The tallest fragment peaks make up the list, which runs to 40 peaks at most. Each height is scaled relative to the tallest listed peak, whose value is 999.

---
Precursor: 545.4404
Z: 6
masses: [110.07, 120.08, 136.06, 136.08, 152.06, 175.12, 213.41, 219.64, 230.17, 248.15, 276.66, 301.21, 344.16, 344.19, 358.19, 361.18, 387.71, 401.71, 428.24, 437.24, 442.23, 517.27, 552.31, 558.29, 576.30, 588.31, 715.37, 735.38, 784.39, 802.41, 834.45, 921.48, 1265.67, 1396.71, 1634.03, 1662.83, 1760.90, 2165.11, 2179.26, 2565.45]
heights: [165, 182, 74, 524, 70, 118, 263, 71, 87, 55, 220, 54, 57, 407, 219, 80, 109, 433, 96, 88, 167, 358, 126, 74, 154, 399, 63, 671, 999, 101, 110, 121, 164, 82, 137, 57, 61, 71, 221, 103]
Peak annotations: y1 +R at 175.12, y12 at 1265.67, y13 +M at 1396.71, y16 +VQH at 1760.90, y20 at 2165.11, b1 +[TMT6plex]-A at 301.21, b4 +GMS at 576.30, b4-H2O at 558.29, imm. H at 110.07, imm. Y at 136.08, whole tag at 230.17
Likeliest peptide: [TMT6plex]-AGMSYYNSPGLHVQHMGTSHGITRPSPR
Probability correct: 90%
Modified residues: a TMT 6/10/11-plex tag on the N-terminus | Chemical formula: C138[13C]4H220N43[15N]O41S2 | Precursor error: -1.3 ppm | Cleavages seen: 7 of 27 | Measured neutral mass: 3266.599 Da | Residues the ladder does not order: G2-S4, Y5-S8, P9-H12, V13-H15, G17-P27

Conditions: This sample is of Homo sapiens origin. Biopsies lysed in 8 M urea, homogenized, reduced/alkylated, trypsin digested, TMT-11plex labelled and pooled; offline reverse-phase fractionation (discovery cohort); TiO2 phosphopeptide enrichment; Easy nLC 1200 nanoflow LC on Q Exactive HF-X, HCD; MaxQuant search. Sample conditions: material: esophageal biopsy; multiplexed: Barrett's esophagus, paired adjacent normal and non-Barrett's control biopsies. Protease used: trypsin. The peptides were measured on Q Exactive HF-X. Fragments with a clear isotope pattern were recalculated as singly charged ions.